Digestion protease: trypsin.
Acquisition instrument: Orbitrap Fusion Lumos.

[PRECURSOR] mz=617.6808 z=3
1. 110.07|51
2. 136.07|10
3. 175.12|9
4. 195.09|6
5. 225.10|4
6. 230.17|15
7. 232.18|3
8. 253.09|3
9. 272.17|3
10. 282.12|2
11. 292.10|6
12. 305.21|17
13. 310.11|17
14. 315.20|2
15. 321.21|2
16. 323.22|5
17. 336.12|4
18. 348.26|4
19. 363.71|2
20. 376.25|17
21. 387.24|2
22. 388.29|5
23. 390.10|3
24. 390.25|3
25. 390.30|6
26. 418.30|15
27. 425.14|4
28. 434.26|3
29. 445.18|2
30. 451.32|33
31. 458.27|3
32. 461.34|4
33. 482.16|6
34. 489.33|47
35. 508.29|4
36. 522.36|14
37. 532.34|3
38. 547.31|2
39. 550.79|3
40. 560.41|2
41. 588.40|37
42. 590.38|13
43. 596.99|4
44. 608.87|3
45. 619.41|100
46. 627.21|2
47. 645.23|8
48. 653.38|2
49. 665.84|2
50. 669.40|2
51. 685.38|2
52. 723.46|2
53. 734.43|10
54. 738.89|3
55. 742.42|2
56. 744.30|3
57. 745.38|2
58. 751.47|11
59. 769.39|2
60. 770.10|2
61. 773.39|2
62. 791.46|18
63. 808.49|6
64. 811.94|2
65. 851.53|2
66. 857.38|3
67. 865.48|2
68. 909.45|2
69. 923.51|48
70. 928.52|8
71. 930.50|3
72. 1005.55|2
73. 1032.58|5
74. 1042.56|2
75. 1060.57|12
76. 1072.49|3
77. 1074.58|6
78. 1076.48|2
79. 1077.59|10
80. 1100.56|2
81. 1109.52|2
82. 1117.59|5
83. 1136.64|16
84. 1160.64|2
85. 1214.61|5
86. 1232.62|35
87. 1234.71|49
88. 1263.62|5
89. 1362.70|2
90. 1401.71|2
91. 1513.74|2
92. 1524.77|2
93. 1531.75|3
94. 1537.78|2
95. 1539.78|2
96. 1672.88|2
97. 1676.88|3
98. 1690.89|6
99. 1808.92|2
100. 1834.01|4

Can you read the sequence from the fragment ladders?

Precursor: m/z 617.6808; charge: 3+; neutral mass: 1850.021 Da.

y series from the C-terminal end, starting value H2O + H+ (19.018):
y1 451.32: +432.30 = K(+304.21)
y2 522.36: +71.04 = A
y3 619.41: +97.05 = P
y4 734.43: +115.02 = D
y5 791.46: +57.03 = G
y6 928.52: +137.06 = H
y8 1100.56: +172.04 = a gap that fits D + G (order open)
y9 1263.62: +163.06 = Y
y10 1362.70: +99.08 = V
Whole peptide (MH+) minus the last y ion: 488.33 = a gap that fits A + L/I, after taking off the terminal +304.21 (order open)

b ions in order from the N-terminus, measured from a proton (1.007):
b1 376.25: +375.24 = A with the terminal +304.21
b2 489.33: +113.08 = L/I
b3 588.40: +99.07 = V
b4 751.47: +163.07 = Y
b5 808.49: +57.02 = G
b6 923.51: +115.02 = maybe D
b7 1060.57: +137.06 = H
b8 1117.59: +57.02 = G
b9 1232.62: +115.03 = D
Between the last b ion and the whole peptide (MH+ - H2O): 600.40 = a gap of unknown composition

Putting the steps together: [TMTpro]-ALVYG<gap 115.02>HGDPAK[TMTpro]. This is not a full sequence. L is written for L/I.

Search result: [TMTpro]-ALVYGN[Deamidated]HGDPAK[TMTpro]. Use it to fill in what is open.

N[Deamidated] accounts for the 115.02 gap (calc. 115.027).
The peptide's calculated mass is 1850.018 Da.

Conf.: secure
Marked peaks:
  110.07 imm(H)
  136.07 imm(Y)
  195.09 internal HG
  225.10 internal N[Deamidated]H-CO
  253.09 internal N[Deamidated]H
  305.21 tag ion
  310.11 internal GN[Deamidated]H
  336.12 internal YGN[Deamidated]
  348.26 a1
  376.25 b1
  425.14 internal N[Deamidated]HGD
  451.32 y1
  461.34 a2
  489.33 b2
  522.36 y2
  560.41 a3
  588.40 b3
  619.41 y3
  734.43 y4
  751.47 b4
  791.46 y5
  808.49 b5
  923.51 b6
  928.52 y6
  1032.58 a7
  1042.56 b7-H2O
  1060.57 b7
  1100.56 y8
  1117.59 b8
  1214.61 b9-H2O
  1232.62 b9
  1263.62 y9
  1362.70 y10